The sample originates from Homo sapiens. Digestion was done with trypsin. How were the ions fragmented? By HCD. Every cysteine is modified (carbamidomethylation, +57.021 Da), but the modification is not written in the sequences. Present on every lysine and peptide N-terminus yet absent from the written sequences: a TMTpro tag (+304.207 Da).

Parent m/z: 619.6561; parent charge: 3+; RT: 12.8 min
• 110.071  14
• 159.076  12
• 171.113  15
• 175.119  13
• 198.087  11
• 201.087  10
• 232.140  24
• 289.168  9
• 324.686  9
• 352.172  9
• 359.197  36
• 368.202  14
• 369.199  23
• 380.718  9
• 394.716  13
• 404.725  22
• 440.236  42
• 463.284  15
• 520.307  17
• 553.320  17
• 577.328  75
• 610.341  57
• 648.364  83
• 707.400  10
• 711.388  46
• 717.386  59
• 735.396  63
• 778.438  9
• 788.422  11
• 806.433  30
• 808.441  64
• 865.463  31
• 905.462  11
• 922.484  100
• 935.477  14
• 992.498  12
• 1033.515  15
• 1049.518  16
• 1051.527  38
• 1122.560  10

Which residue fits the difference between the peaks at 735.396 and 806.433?
The gap amounts to 71.037; the matching residue is alanine (A) at residue mass 71.037.

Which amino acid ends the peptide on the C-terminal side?
R (arginine).

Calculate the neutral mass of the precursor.
First m/z − 1.00728, then × 3: 1855.946 Da.

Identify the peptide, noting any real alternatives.
GTGGASAEGGPTGLAHGR, 99%

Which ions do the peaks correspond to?
| m/z | ion |
|---|---|
| 110.071 | immonium H |
| 159.076 | int. TG |
| 171.113 | int. GL |
| 175.119 | y(1)+ |
| 201.087 | int. AE |
| 232.140 | y(2)+ |
| 352.172 | y(3)-NH3+ |
| 369.199 | y(3)+ |
| 404.725 | y(8)++ |
| 440.236 | y(4)+ |
| 463.284 | b(2)+ |
| 520.307 | b(3)+ |
| 553.320 | y(5)+ |
| 577.328 | b(4)+ |
| 610.341 | y(6)+ |
| 648.364 | b(5)+ |
| 707.400 | a(6)+ |
| 711.388 | y(7)+ |
| 717.386 | b(6)-H2O+ |
| 735.396 | b(6)+ |
| 778.438 | a(7)+ |
| 788.422 | b(7)-H2O+ |
| 806.433 | b(7)+ |
| 808.441 | y(8)+ |
| 865.463 | y(9)+ |
| 905.462 | y(10)-NH3+ |
| 922.484 | y(10)+ |
| 935.477 | b(8)+ |
| 992.498 | b(9)+ |
| 1033.515 | y(11)-H2O+ |
| 1049.518 | b(10)+ |
| 1051.527 | y(11)+ |
| 1122.560 | y(12)+ |

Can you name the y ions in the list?
y1, y2, y3, y4, y5, y6, y7, y8, y9, y10, y11 and y12.